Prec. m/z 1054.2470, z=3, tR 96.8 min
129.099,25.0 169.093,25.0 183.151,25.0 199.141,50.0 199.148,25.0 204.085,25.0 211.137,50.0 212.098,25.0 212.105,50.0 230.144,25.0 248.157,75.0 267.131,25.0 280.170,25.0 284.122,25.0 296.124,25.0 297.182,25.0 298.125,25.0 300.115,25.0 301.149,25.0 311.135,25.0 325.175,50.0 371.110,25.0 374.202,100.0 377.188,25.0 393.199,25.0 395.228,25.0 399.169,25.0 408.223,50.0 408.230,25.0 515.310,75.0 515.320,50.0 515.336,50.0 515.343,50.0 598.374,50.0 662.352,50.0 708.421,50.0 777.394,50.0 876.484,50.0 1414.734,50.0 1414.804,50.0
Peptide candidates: {"VVSPDPIYLTVYSVNVPNLTLVDM(ox)PGLTK": 0.60}
Precursor neutral mass: 3159.719 Da
Annotated peaks: 199.14 (b2) | 230.14 (y2-H2O) | 248.16 (y2) | 300.12 (internal-SPD) | 301.15 (internal-SVN) | 374.20 (internal-PIY) | 515.32 (y5) | 662.35 (y6) | 777.39 (y7) | 1414.73 (y13)

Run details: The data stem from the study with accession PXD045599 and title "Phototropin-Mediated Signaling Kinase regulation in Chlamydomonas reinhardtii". The material is from Chlamydomonas reinhardtii. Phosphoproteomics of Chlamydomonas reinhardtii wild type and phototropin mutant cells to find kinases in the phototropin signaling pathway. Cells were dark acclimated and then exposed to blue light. Proteolytic enzyme: trypsin. Analysis was carried out on TripleTOF 5600.